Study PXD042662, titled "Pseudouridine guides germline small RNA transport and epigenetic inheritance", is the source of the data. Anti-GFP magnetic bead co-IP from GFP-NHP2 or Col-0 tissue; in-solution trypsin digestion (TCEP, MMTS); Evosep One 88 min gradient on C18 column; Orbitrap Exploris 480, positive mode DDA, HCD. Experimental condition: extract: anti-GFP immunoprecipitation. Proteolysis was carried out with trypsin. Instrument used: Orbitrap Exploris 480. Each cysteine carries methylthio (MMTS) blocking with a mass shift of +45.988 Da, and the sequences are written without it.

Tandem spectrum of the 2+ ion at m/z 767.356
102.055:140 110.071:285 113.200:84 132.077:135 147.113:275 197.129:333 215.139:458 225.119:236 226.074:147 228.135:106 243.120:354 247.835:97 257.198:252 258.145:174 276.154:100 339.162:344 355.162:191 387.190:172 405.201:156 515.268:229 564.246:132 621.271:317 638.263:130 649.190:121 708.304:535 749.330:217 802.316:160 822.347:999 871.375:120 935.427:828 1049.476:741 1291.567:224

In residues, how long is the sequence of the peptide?
Length: 13 residues.

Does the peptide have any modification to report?
None to report.

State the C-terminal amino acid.
K, lysine.

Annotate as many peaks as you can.
147.11 y1 +K | 276.15 y2 +E | 405.20 y3 +E | 621.27 y5 +SE | 708.30 y6 +S | 822.35 y7 +N | 935.43 y8 +L | 1049.48 y9 +N | 1291.57 y11 +NQ | 258.15 y2-H2O | 387.19 y3-H2O | 225.12 b2-H2O | 339.16 b3-H2O | 102.06 a1 | 215.14 a2 | 228.14 internal LN

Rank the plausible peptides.
ELNQNLNSSEEEK
Assignment confidence: 0.99